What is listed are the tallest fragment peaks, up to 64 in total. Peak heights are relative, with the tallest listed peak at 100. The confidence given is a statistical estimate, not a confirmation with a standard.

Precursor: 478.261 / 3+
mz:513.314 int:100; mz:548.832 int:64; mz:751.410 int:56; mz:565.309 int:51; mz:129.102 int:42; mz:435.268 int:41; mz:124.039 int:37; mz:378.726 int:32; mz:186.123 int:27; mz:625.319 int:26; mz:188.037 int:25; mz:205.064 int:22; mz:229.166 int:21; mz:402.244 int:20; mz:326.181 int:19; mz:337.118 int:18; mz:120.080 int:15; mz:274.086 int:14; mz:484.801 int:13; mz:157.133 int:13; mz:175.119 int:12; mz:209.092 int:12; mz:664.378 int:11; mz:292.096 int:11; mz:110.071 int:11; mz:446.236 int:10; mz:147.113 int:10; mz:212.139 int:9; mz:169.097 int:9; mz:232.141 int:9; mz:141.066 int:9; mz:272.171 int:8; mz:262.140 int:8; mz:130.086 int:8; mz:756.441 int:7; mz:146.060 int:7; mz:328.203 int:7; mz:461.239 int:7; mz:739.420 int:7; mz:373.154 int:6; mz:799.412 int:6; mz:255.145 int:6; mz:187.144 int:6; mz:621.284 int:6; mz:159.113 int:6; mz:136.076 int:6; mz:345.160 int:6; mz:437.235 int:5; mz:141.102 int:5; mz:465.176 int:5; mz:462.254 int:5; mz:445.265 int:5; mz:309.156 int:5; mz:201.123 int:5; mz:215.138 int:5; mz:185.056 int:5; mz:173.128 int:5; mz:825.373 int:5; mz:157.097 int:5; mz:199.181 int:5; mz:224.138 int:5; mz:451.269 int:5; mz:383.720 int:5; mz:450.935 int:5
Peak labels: 175.119 y1 +R, 272.171 y2 +P, 328.203 y5(2+) +LNR, 756.441 y6 +T, 378.726 y6(2+), 435.268 y7(2+) +I, 484.801 y8(2+) +V, 513.314 y9(2+) +G, 548.832 y10(2+) +A, 186.123 b2 +KG, 337.118 b3 +C[+47.9847], 465.176 b5 +AG, 446.236 b9(2+), 255.145 y2-NH3, 739.420 y6-NH3, 169.097 b2-NH3
Match: KGC[+47.9847]AGVITLNRPR
Probability correct: 90%
Modified residues: trioxidation on C3
Theoretical neutral mass: 1431.7616 Da
Share of listed intensity explained: 38%
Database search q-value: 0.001
From protein: 3-hydroxyisobutyryl-CoA hydrolase, mitochondrial (HIBCH, Q2HJ73)
Location: 43-55
Measured neutral mass: 1431.761 Da
Residues the ladder does not order: K1-G2, N10-R11

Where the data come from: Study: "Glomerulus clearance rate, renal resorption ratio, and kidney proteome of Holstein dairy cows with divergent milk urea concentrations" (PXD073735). The sample was prepared from Bos taurus. The sample: strain: German Holstein; material: kidney cortex and medulla; medium: total mixed ration, 15% crude protein. Digestion protease: trypsin. Instrument: Q Exactive HF.